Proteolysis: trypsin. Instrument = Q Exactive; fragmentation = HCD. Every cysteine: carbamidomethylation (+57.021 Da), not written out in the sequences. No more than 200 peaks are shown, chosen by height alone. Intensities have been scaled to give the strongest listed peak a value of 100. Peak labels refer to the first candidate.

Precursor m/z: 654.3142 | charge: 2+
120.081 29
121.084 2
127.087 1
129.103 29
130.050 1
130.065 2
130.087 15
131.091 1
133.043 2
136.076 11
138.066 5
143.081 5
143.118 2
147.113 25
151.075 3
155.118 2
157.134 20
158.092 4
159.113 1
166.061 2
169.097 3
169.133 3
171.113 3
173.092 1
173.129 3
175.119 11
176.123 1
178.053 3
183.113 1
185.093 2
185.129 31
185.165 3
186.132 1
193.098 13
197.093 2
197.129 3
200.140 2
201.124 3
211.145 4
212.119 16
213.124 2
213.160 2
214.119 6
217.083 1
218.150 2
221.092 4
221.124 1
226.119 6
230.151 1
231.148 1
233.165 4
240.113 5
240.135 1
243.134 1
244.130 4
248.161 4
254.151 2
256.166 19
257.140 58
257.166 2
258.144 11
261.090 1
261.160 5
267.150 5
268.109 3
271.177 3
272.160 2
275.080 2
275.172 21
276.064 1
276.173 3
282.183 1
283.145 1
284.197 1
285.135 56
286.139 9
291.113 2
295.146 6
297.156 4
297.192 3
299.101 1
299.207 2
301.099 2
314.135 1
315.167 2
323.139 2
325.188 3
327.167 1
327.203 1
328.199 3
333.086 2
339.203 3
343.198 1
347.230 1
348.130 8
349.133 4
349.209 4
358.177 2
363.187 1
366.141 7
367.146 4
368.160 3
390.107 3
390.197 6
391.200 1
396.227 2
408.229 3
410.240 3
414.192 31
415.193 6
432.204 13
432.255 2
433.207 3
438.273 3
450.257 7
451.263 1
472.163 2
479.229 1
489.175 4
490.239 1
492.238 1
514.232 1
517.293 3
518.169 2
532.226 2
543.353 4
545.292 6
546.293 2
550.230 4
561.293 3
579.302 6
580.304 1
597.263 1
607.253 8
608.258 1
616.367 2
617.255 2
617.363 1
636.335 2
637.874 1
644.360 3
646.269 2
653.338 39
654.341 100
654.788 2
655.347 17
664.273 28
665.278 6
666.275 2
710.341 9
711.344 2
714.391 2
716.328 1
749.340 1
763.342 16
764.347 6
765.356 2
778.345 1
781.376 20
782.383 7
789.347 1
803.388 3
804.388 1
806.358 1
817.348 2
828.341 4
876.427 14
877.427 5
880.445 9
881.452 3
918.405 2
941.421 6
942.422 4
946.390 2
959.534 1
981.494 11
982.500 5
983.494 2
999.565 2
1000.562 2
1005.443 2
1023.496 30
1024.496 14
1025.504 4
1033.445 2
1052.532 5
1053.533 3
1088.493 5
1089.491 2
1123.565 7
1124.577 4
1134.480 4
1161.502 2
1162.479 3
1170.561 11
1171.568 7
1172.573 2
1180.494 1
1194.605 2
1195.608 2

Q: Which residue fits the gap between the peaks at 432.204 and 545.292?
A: It works out to 113.088, which fits leucine or isoleucine (L/I) (residue mass 113.084).

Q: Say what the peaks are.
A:
imm(F)	120.08
imm(F) isotope	121.08
y1-H2O	129.10
y1-NH3	130.09
y1-NH3 isotope	131.09
imm(C(cam))	133.04
y1	147.11
int(LV-CO)	185.17
y2-H2O	200.14
y2-NH3	201.12
int(LV)	213.16
int(VGG)	214.12
y2	218.15
int(FL-CO)	233.17
a2	257.14
a2 isotope	258.14
int(FL)	261.16
int(FF-CO)	267.15
int(GGC)	275.08
y3	275.17
int(CD)	276.06
y3 isotope	276.17
b2	285.14
b2 isotope	286.14
int(FF)	295.15
int(LVGG)	327.20
int(GCD)	333.09
int(GGCD)	390.11
y4	390.20
y4 isotope	391.20
int(FFL)	408.23
b3-H2O	414.19
b3-H2O isotope	415.19
b3	432.20
b3 isotope	433.21
a4	517.29
b4	545.29
b4 isotope	546.29
y5	550.23
y6	607.25
y6 isotope	608.26
a5	616.37
b5	644.36
y7-H2O	646.27
y7	664.27
y7 isotope	665.28
y8	763.34
y8 isotope	764.35
y8 2nd isotope	765.36
y9	876.43
y9 isotope	877.43
y10	1023.50
y10 isotope	1024.50
y10 2nd isotope	1025.50
y11	1170.56
y11 isotope	1171.57
y11 2nd isotope	1172.57

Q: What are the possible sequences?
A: HFFLVGGCDGAK
Confidence: secure, 99%
Other contenders: none found